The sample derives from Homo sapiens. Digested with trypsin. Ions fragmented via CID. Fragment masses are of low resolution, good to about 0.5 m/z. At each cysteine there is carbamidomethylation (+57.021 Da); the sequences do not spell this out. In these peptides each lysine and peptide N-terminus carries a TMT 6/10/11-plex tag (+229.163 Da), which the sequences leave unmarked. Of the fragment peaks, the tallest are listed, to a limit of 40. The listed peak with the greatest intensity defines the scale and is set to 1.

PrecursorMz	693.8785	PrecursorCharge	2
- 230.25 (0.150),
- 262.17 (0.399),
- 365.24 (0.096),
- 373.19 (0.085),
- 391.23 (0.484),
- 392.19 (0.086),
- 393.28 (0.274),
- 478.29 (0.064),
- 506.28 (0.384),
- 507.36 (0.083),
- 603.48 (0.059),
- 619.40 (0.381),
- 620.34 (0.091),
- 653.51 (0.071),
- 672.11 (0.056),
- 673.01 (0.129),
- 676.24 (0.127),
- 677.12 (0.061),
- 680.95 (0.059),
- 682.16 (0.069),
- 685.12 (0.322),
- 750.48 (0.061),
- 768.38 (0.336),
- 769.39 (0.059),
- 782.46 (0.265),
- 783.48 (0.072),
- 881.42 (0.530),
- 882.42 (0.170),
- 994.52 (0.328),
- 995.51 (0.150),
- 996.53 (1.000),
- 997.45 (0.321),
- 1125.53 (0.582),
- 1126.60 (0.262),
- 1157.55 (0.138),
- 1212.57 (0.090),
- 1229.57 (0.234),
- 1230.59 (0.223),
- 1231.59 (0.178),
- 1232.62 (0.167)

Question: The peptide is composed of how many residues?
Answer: The peptide has 9 residues.

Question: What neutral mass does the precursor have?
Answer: Computed: 1385.742 Da. Method: (m/z − 1.00728) × 2.

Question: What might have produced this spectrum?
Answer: YLIYVDESR (confident)

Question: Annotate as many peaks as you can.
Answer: y2 (262.17); a1 (365.24); y3-18 (373.19); y3 (391.23); y3 isotope (392.19); b1 (393.28); a2 (478.29); b2 or y4 (506.28); b3 (619.40); b3 isotope (620.34); precursor-18^2+ (685.12); y6-18 (750.48); y6 (768.38); y6 isotope (769.39); b4 (782.46); b4 isotope (783.48); y7 (881.42); y7 isotope (882.42); y8 (994.52); y8 isotope (995.51); b6 (996.53); b6 isotope (997.45); b7 (1125.53); b7 isotope (1126.60); b8 (1212.57)

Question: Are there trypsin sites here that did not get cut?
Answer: No missed sites.